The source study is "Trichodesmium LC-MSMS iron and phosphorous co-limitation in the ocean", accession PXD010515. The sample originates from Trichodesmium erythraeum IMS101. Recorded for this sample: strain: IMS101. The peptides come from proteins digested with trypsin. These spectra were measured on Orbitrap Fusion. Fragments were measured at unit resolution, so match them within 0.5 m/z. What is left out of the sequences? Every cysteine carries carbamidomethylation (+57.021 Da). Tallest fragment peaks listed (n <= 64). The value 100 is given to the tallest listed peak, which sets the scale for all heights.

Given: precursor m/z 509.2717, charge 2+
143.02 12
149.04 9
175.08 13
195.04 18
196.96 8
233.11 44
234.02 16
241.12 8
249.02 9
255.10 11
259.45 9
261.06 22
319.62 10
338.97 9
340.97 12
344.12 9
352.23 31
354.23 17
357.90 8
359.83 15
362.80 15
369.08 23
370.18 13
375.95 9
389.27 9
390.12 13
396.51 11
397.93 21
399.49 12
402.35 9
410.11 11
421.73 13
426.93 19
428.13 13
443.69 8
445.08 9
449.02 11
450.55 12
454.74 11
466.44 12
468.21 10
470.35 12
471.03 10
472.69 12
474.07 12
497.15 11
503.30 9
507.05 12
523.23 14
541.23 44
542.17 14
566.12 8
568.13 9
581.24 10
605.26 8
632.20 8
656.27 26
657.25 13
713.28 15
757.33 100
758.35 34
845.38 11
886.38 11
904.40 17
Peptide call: IFTDATPPR
Confidence: 99%
Modified residues: none
Calculated mass: 1016.5291 Da
Error: -0.2 ppm
Explained intensity: 45%
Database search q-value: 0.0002
Protein match: Cell wall hydrolase/autolysin (Tery_4034, Q10XH3)
Order not shown by the fragments: none
Assignments:
* 175.08 = y1
* 369.08 = y3
* 470.35 = y4
* 541.23 = y5
* 656.27 = y6
* 757.33 = y7
* 904.40 = y8
* 261.06 = b2
* 255.10 = y2-NH3
* 352.23 = y3-NH3
* 523.23 = y5-H2O
* 886.38 = y8-H2O
* 344.12 = b3-H2O
* 233.11 = a2
* 542.17 = y5 M+1
* 657.25 = y6 M+1
* 758.35 = y7 M+1